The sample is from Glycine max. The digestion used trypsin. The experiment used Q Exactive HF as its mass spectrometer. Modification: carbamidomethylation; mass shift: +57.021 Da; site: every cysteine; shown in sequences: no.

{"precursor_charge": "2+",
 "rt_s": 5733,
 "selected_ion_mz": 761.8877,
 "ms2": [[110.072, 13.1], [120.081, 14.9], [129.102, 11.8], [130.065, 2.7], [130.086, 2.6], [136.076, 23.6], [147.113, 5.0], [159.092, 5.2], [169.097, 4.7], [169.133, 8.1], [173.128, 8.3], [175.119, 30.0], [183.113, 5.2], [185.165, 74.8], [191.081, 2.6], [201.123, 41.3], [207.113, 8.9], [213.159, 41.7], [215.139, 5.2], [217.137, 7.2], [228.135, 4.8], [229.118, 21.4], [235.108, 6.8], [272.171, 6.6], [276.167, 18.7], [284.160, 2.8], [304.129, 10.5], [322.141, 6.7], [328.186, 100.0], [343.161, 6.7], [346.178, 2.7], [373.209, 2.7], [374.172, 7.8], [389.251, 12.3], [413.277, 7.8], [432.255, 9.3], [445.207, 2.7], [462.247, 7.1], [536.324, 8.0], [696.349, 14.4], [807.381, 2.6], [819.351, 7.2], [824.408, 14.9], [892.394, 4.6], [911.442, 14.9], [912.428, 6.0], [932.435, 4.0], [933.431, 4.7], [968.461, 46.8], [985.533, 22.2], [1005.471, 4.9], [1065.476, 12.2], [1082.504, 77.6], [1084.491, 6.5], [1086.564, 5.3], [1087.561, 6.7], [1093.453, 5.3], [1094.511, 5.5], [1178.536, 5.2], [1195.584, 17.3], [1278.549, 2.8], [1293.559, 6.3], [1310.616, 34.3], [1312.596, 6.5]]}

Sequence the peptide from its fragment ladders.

With a charge of 2+, the precursor at m/z 761.8877 amounts to 1521.761 Da as a neutral molecule.

We read the y series from the C-terminus, starting from water plus a proton (19.018):
y1 175.119: +156.101 = R
y2 276.167: +101.048 = T
y3 389.251: +113.084 = L/I
y4 536.324: +147.073 = F
y5 696.349: +160.025 = C(+57.02)
y6 824.408: +128.059 = Q
y7 911.442: +87.034 = S
y8 968.461: +57.019 = G
y9 1082.504: +114.043 = N
y10 1195.584: +113.080 = L/I
y11 1310.616: +115.032 = D
How far from the last y ion to MH+? 212.15 = a gap (could be L/I + V, in either order)

With a proton (1.007) as the starting point, the b ladder from the N-terminus reads:
b2 213.159: +212.152 = a gap (could be L/I + V, in either order)
b3 328.186: +115.027 = D

These singly charged ions give only part of the sequence: <212.152>DLNGSQCFLTR. I and L are not distinguished.

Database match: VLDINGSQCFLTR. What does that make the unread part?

VL weighs 212.152, for the gap of 212.152.
Total: 1521.761 Da calculated, 1521.761 Da from the precursor.

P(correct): 0.99
Matched peaks:
328.186 → b3
1082.504 → y9
185.165 → a2
968.461 → y8
213.159 → b2
201.123 → int(LD-CO)
1310.616 → y11
175.119 → y1
229.118 → int(LD)
276.167 → y2
1195.584 → y10
824.408 → y6
911.442 → y7
120.081 → immonium F
696.349 → y5
389.251 → y3
1065.476 → y9-NH3
536.324 → y4
343.161 → int(DIN)
215.139 → int(LT)
228.135 → int(IN)
807.381 → y6-NH3